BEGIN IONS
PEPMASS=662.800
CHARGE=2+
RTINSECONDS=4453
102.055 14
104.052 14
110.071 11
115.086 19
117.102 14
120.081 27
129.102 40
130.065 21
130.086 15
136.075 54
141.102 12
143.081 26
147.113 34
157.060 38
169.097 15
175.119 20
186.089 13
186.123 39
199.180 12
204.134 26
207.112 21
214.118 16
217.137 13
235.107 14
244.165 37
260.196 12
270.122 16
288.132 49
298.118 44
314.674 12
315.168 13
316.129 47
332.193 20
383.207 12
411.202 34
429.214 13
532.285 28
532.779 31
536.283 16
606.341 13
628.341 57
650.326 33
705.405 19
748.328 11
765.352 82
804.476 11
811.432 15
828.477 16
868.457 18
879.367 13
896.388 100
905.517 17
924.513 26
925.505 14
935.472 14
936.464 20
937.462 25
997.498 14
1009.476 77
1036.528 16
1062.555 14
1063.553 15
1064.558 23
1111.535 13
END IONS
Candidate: EWLMDNGFQGK
ID confidence: near certain
Elemental formula: C59H85N15O18S
Matched intensity: 49%
Bonds covered: 8 of 10
From protein: Phosphoribosylaminoimidazole-succinocarboxamide synthase (purC, A0A139LFQ4)
Taxon: Bacteroides intestinalis
Observed mass: 1323.585 Da
Annotated peaks: 102.055: a(1), 104.052: immonium M, 120.081: immonium F, 129.102: y(1)-H2O, 130.086: y(1)-NH3, 147.113: y(1), 186.089: internal QG, 186.123: y(2)-H2O, 204.134: y(2), 288.132: a(2), 298.118: b(2)-H2O, 315.168: y(3)-NH3, 316.129: b(2), 332.193: y(3), 411.202: b(3)-H2O, 429.214: b(3), 536.283: y(5), 650.326: y(6), 748.328: y(7)-NH3, 765.352: y(7), 879.367: y(8)-NH3, 896.388: y(8), 1009.476: y(9)
Looks chimeric with: KLSPENAAIYASLPEGVAR (3+, m/z 662.70): 175.119: y(1), 628.341: y(6), 811.432: b(8), 924.513: b(9), 1062.555: y(10)

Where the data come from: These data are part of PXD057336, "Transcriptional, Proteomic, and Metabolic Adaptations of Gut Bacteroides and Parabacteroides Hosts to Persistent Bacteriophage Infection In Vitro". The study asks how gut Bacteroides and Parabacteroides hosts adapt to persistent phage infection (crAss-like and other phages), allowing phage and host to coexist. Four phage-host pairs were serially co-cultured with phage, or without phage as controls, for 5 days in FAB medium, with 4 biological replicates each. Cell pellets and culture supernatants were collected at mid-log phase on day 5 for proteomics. Digestion of the proteins employed trypsin. Instrument: Orbitrap Exploris 480; fragmentation: HCD.